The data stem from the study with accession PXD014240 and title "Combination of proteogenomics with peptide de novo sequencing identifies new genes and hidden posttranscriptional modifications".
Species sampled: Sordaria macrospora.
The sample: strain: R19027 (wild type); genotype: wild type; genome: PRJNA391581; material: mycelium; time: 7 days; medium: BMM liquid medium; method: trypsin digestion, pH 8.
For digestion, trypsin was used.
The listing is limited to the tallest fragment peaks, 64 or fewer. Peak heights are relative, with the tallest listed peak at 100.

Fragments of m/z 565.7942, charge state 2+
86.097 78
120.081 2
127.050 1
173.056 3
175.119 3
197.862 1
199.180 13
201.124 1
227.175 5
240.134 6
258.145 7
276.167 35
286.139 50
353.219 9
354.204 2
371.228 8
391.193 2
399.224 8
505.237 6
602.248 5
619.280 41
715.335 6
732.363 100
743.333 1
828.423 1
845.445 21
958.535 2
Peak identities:
- 732.363: y6
- 86.097: immonium L/I
- 286.139: b3
- 619.280: y5
- 276.167: y2
- 845.445: y7
- 199.180: int(LI-CO)
- 371.228: a4
- 399.224: b4
- 258.145: a3
- 505.237: y4
- 715.335: y6-NH3
- 227.175: int(LI)
- 602.248: y5-NH3
- 175.119: y1
- 173.056: b2
- 958.535: y8
- 391.193: y3
- 828.423: y7-NH3
Candidates, best first:
1. GDLIINNDTR: high, 99%
Mods: none | Calculated mass: 1129.5728 Da | Precursor error: +1.0 ppm | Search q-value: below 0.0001 | Source protein: Importin N-terminal domain-containing protein (SMACR_04697, A0A8S8ZN91) | Order not shown by the fragments: G1-D2